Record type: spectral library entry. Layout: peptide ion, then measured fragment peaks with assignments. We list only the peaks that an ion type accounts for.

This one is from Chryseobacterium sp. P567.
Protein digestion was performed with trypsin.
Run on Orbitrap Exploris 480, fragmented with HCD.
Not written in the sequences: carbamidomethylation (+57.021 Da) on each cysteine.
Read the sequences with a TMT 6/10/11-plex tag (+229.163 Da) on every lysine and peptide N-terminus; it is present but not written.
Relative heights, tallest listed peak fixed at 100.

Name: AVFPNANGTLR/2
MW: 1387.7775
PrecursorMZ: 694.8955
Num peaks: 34
112.0869 9 immonium R-NH3
120.0806 8 immonium F
158.0924 9 y1-NH3
175.1188 62 y1
212.1028 12 internal-PN
230.1701 100 whole tag
271.1758 13 y2-NH3
273.2123 37 a1
283.1404 6 internal-PNA
288.2032 6 y2
301.2071 88 b1
372.2812 20 a2
400.2758 81 b2
446.2716 6 y4
519.3498 17 a3
543.2880 10 y5-NH3
547.3440 78 b3
631.3539 9 y6
685.8909 18 precursor-H2O++
686.3854 19 precursor-NH3++
728.3676 4 y7-NH3
745.3951 9 y7
758.4390 18 b5
801.4811 5 a6
825.4213 11 y8-NH3
829.4739 15 b6
842.4465 80 y8
943.5174 9 b7
972.4855 6 y9-NH3
989.5153 58 y9
1000.5418 8 b8
1083.5785 5 b9-H2O
1088.5814 43 y10
1101.5874 11 b9
Estimated probability: 99%

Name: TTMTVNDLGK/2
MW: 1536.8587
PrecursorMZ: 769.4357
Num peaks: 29
230.1701 100 whole tag
303.2226 12 a1
331.2180 27 b1
376.2755 26 y1
404.2720 6 a2
414.2547 4 b2-H2O
432.2653 26 b2
433.2974 36 y2
535.3101 7 a3
546.3809 71 y3
563.3062 23 b3
636.3578 6 a4
646.3413 5 b4-H2O
661.4067 14 y4
664.3532 38 b4
735.4271 5 a5
745.4110 6 b5-H2O
758.4282 4 y5-NH3
760.4305 37 precursor-H2O++
763.4211 28 b5
775.4503 38 y5
874.5173 22 y6
877.4634 13 b6
975.5673 30 y7
992.4904 72 b7
1105.5754 16 b8
1106.6049 17 y8
1162.5958 10 b9
1207.6534 24 y9
Estimated probability: 99%

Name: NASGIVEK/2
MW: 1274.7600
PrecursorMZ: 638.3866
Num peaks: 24
230.1700 100 whole tag
316.2184 12 a1
344.2130 45 b1
376.2755 57 y1
387.2551 16 a2
415.2501 26 b2
474.2859 7 a3
502.2824 24 b3
505.3184 31 y2
559.3031 25 b4
604.3864 39 y3
629.3829 15 precursor-H2O++
629.8741 41 precursor-NH3++
644.3925 20 a5
655.3611 3 b5-NH3
672.3873 44 b5
717.4703 8 y4
743.4612 4 a6
771.4552 29 b6
774.4921 23 y5
861.5226 35 y6
872.5023 3 a7
900.4979 27 b7
932.5591 35 y7
Estimated probability: 99%

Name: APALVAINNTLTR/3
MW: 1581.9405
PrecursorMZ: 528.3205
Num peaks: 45
143.1177 2 internal-VA-CO
157.1333 9 internal-AL-CO
158.0926 1 y1-NH3
169.0973 1 internal-PA
171.1127 2 internal-VA
175.1188 10 y1
185.1284 2 internal-AL
216.0983 1 internal-NT
228.1341 2 internal-IN
229.0929 4 internal-NN
230.1699 5 whole tag
258.1564 2 y2-H2O
259.1398 3 y2-NH3
273.2124 3 a1
276.1663 5 y2
301.2071 15 b1
312.1305 2 internal-NNT-H2O
330.1400 2 internal-NNT
372.2241 1 y3-NH3
389.2510 4 y3
398.2598 1 b2
441.3025 4 a3
469.2968 38 b3
472.2877 1 y4-H2O
490.2972 7 y4
554.3864 13 a4
582.3807 100 b4
586.3303 1 y5-H2O
587.3128 3 y5-NH3
604.3406 13 y5
653.4544 3 a5
681.4494 31 b5
700.3711 2 y6-H2O
701.3564 10 y6-NH3
718.3832 47 y6
724.4907 1 a6
752.4858 28 b6
813.4551 1 y7-H2O
814.4384 5 y7-NH3
831.4662 20 y7
865.5689 1 b7
884.4912 1 y8-H2O
885.4760 6 y8-NH3
902.5035 24 y8
1001.5714 3 y9
Estimated probability: 99%

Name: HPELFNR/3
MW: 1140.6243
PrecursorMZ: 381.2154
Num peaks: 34
110.0710 9 immonium H
112.0866 4 immonium R-NH3
120.0805 19 immonium F
158.0922 6 y1-NH3
175.1187 24 y1
184.1180 15 b1++
199.1075 33 internal-PE-CO
215.1385 3 internal-EL-CO
227.1023 27 internal-PE
230.1699 95 whole tag
232.6447 3 b2++
233.1646 4 internal-LF-CO
243.1342 2 internal-EL
261.1593 2 internal-LF
262.1179 3 internal-FN
272.1349 17 y2-NH3
289.1616 11 y2
297.1656 16 b3++
339.2339 41 a1
340.1863 5 internal-PEL
353.7076 3 b4++
367.2288 100 b1
379.2033 4 y6-H2O++
388.2083 7 y6++
419.2033 9 y3-NH3
436.2298 39 y3
532.2876 5 y4-NH3
549.3137 72 y4
565.3264 2 a3
593.3238 10 b3
660.3452 20 y5-H2O
678.3560 58 y5
706.4105 2 b4
775.4090 10 y6
Estimated probability: 99%